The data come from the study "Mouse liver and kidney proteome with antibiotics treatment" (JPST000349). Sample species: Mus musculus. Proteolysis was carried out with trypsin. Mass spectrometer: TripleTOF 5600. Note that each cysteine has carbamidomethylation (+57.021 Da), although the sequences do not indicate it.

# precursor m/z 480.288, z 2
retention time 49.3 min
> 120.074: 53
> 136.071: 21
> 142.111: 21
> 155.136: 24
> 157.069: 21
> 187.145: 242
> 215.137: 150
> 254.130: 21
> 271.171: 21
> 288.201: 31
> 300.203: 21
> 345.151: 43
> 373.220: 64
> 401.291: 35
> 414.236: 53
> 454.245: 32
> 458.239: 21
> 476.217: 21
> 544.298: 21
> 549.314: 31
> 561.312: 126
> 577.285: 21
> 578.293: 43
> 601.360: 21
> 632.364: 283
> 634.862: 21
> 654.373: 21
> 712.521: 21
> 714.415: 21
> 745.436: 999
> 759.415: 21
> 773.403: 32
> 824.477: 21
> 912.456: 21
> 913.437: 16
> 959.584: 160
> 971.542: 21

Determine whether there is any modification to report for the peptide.
No.

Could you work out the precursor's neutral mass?
Mass (neutral) 958.561 Da, computed as (m/z − 1.00728) × 2.

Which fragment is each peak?
187.15: a2 | 215.14: b2 | 271.17: y2-17 | 288.20: y2 | 373.22: y6^2 | 401.29: y3 | 458.24: internal-ILAC | 544.30: y4-17 | 561.31: y4 | 745.44: y6

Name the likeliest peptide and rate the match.
TILACILR
How sure: 99%

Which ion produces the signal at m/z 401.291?
The peak at m/z 401.291 is y3: the last 3 residues (ILR), charge 1+.